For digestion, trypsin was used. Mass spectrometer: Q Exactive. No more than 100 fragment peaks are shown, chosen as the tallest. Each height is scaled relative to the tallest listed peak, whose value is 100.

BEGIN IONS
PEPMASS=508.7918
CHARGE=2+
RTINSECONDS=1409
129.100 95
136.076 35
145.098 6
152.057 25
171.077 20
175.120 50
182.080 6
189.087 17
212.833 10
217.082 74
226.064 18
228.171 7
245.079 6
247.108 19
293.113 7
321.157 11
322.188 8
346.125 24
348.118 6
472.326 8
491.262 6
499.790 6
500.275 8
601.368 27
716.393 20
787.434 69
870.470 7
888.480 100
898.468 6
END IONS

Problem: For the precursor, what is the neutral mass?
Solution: Result 1015.569 Da; calc: (m/z − 1.00728) × 2.

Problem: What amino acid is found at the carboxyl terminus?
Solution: Arginine (R)

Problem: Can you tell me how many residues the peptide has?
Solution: Length: 9 residues.

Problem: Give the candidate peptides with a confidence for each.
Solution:
* KTADEILAR - 0.99

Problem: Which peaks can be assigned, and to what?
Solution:
- y1, 175.120
- y4, 472.326
- y5, 601.368
- y6, 716.393
- y7, 787.434
- y8, 888.480
- y8-H2O, 870.470
- p-H2O^2, 499.790
- p-NH3^2, 500.275
- internal DE-CO, 217.082
- internal DE, 245.079